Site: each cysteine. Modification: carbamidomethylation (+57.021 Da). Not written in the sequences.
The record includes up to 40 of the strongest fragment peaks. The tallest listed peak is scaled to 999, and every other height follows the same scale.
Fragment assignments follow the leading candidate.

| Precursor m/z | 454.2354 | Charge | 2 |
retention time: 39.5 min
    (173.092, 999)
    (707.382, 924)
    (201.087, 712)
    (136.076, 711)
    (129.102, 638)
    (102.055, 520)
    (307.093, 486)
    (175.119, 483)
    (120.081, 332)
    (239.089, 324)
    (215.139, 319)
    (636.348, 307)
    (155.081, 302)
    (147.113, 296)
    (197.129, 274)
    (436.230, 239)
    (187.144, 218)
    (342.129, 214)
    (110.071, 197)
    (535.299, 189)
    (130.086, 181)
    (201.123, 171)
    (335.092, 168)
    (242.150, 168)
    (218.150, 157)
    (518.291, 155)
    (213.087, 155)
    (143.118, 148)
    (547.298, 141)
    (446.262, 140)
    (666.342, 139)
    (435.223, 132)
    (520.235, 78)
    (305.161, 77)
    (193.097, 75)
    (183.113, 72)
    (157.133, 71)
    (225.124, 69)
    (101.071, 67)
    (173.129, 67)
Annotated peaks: y1 +R (175.12); y3 +NF (436.23); y4 +V (535.30); y5 +T (636.35); y6 +A (707.38); b2 +AE (201.09); y2-NH3 (305.16); a2 (173.09); E immonium (102.06); F immonium (120.08)
Suggested sequence: AEATVNFR 99%
Modifications: none
Molecular formula: C39H62N12O13
Precursor mass error: +0.3 ppm
Share of listed intensity explained: 43%
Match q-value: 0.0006
Neutral mass: 906.456 Da
Order taken from the database: A1-E2, N6-F7

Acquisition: Proteolysis was carried out with trypsin. Instrument = Q Exactive HF; fragmentation = HCD.